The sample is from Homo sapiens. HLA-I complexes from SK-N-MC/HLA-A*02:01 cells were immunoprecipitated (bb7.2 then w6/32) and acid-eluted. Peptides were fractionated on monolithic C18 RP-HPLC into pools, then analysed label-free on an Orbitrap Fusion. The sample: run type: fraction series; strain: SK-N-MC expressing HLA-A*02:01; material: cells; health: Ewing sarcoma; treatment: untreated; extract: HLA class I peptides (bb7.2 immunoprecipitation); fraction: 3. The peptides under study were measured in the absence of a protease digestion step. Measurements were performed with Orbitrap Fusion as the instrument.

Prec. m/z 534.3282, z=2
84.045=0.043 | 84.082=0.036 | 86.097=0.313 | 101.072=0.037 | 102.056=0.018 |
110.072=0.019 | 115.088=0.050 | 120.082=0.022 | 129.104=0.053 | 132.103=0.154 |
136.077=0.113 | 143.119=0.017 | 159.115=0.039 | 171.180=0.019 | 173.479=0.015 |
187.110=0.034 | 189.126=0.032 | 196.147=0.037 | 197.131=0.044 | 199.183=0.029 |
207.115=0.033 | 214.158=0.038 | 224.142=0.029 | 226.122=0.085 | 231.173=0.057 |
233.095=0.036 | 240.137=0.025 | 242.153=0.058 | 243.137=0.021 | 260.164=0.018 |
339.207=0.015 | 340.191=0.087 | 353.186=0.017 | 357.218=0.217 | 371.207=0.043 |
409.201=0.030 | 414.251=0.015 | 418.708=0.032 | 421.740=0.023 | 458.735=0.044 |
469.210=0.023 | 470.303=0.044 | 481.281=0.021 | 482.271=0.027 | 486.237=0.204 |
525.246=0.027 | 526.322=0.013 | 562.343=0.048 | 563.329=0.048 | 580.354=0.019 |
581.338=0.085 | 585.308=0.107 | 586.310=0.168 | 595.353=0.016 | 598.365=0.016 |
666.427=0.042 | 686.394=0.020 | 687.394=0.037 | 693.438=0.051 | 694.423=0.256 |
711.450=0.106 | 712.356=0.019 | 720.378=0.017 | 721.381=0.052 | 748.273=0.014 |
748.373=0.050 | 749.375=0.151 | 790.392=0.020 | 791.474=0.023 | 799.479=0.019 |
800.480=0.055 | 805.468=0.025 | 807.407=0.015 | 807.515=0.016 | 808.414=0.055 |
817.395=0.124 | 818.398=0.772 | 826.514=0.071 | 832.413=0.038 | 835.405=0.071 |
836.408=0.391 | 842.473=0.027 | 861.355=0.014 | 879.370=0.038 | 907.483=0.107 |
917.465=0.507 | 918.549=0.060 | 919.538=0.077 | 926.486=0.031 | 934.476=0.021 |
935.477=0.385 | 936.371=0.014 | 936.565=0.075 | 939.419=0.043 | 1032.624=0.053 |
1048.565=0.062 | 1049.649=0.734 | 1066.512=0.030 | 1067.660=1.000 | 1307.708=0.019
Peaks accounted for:
- 132.103: y1 +L
- 260.164: y2 +Q
- 357.218: y3 +P
- 470.303: y4 +L
- 826.514: y7 +EKV
- 242.153: b2 +QL
- 598.365: b5 +EKV
- 711.450: b6 +L
- 936.565: b8 +PQ
- 243.137: y2-NH3
- 339.207: y3-H2O
- 340.191: y3-NH3
- 224.142: b2-H2O
- 353.186: b3-H2O
- 481.281: b4-H2O
- 482.271: b4-NH3
- 580.354: b5-H2O
- 581.338: b5-NH3
- 693.438: b6-H2O
- 694.423: b6-NH3
- 791.474: b7-NH3
- 918.549: b8-H2O
- 919.538: b8-NH3
- 101.072: a1
- 214.158: a2
- 1067.660: parent
- 84.045: immonium E-H2O
- 84.082: immonium K-NH3
- 86.097: immonium L/I
- 102.056: immonium E
What it could be:
1. QLEKVLPQL - secure
Modified residues: none
Molecular formula: C49H86N12O14
Mass error: +3.0 ppm
Source protein: Centromere protein X (CENPX, A8MT69)
Organism: Homo sapiens
Observed mass: 1066.642 Da
Stretches of unproven order: Q1-L2, E3-V5
Likely interfering peptide: RVDDVYSVL (2+, m/z 533.28): y2 231.173, b3 371.207, b4 486.237, b5 585.308, b6 748.373, b7 835.405, b8 934.476